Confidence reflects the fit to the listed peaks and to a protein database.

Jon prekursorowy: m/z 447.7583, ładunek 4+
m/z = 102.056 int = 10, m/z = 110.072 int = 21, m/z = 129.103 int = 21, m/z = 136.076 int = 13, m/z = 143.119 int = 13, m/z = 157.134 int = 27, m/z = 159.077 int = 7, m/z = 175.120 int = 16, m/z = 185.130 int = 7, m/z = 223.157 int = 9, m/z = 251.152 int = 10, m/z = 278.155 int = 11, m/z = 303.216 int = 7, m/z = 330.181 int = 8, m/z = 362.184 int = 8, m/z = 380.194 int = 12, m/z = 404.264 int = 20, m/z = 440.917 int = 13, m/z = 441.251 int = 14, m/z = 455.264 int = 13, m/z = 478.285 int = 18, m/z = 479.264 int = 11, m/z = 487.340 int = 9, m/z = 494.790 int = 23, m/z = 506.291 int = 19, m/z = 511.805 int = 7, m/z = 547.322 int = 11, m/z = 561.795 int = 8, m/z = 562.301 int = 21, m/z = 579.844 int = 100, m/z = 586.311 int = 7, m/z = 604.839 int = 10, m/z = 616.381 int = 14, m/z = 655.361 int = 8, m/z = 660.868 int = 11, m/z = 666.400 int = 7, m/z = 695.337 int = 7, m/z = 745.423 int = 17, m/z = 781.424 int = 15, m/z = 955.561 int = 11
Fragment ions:
m/z 102.056: immonium E
m/z 110.072: immonium H
m/z 159.077: b2
m/z 175.120: y1
m/z 303.216: y2
m/z 440.917: y11^3
m/z 441.251: y11^3 isotope
m/z 478.285: y8^2
m/z 487.340: y4
m/z 506.291: y13^3
m/z 562.301: int(PVHEV)
m/z 616.381: y5
m/z 660.868: y11^2
m/z 745.423: y6
m/z 955.561: y8
First choice: TGIPVHEVPLEEALKR [very high]
Mods: none | Formula: C80H134N22O24 | Calculated mass: 1786.9941 Da | Mass error: +5.6 ppm | Backbone bonds with an ion: 9 of 15 | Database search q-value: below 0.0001 | Species: Acididesulfobacillus acetoxydans | Observed mass: 1787.004 Da
Looks chimeric with: HIEVTDALKDYVTKR [z=4] - b2 251.152, b3 380.194, y3 404.264, b4 479.264, y5 666.400, b6 695.337, y6 781.424

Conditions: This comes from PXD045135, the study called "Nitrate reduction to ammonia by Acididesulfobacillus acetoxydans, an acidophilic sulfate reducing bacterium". Sample source (organism): Acididesulfobacillus acetoxydans. Experimental condition: strain: DSM 29876; material: cells; medium: anoxic basal medium with glycerol and yeast extract; time: mid-exponential phase; treatment: sulfate as electron acceptor (20 mM sulfate). The peptides result from digestion with trypsin. These are HCD spectra acquired on Orbitrap Exploris 480.